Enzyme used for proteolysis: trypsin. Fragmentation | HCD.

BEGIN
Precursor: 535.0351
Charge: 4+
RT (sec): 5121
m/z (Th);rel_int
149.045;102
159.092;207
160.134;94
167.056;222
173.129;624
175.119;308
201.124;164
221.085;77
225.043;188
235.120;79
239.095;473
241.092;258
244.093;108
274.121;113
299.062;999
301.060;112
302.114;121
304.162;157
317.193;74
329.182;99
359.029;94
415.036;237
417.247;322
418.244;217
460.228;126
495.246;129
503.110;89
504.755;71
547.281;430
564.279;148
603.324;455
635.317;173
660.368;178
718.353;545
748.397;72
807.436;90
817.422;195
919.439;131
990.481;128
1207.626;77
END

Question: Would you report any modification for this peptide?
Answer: No modification to report.

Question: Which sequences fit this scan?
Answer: TVQMIPHLTDAIVDWIER (prob. 99%)

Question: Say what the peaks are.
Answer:
mz,ion
159.092,immonium W
173.129,a2
175.119,y1
201.124,b2
304.162,y2
329.182,b3
417.247,y3
460.228,b4
564.279,int(PHLTD)
603.324,y4
635.317,int(PHLTDA)
718.353,y5
817.422,y6
1207.626,b11